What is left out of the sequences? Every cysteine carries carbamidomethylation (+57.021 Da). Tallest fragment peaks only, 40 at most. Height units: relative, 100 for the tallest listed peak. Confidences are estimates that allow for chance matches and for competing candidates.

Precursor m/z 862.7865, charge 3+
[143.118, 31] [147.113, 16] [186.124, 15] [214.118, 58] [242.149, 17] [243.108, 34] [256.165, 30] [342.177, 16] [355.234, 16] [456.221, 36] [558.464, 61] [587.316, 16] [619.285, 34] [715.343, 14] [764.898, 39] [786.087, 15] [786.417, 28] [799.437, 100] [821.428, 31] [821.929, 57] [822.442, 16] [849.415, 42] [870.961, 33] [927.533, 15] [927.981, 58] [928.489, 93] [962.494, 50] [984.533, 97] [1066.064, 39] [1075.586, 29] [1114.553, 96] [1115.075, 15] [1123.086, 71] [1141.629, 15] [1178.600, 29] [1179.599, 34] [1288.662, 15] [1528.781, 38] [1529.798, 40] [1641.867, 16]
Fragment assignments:
- y1 +K, 147.11
- y7, 849.42
- y8 +L, 962.49
- y9 +I, 1075.59
- y13, 1528.78
- y13²⁺, 764.90
- y14 +I, 1641.87
- y14²⁺, 821.43
- y15²⁺ +V, 870.96
- y16²⁺ +N, 927.98
- y17²⁺ +L, 984.53
- y18²⁺ +Y, 1066.06
- y19²⁺ +N, 1123.09
- b2 +[+43.0058]-GL, 214.12
- b3 +Q, 342.18
- b4 +N, 456.22
- b5 +Y, 619.29
- b19²⁺, 1114.55
- y20-NH3²⁺, 1178.60
- b6-NH3, 715.34
- a2, 186.12
- internal LQ, 242.15
- internal QN, 243.11
- y14²⁺ 13C, 821.93
- y16²⁺ 13C, 928.49
Putative IDs:
1) [+43.0058]-GLQNYLNVITTNHILSNCELVK: 99%
Molecular formula: C112H184N32O36S | Monoisotopic mass: 2585.3272 Da | Explained intensity: 70% | Protein: PX domain-containing protein kinase-like protein (PXK, Q7Z7A4) | Protein's organism: Homo sapiens | Residues the ladder does not order: G1-L2, T10-H13, S16-E19, L20-V21

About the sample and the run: Organism: Homo sapiens. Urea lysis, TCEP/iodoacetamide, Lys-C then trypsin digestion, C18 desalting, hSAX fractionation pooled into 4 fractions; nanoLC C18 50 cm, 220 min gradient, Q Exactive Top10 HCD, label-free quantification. Enzymatic digestion was performed using trypsin. The method of fragmentation was HCD.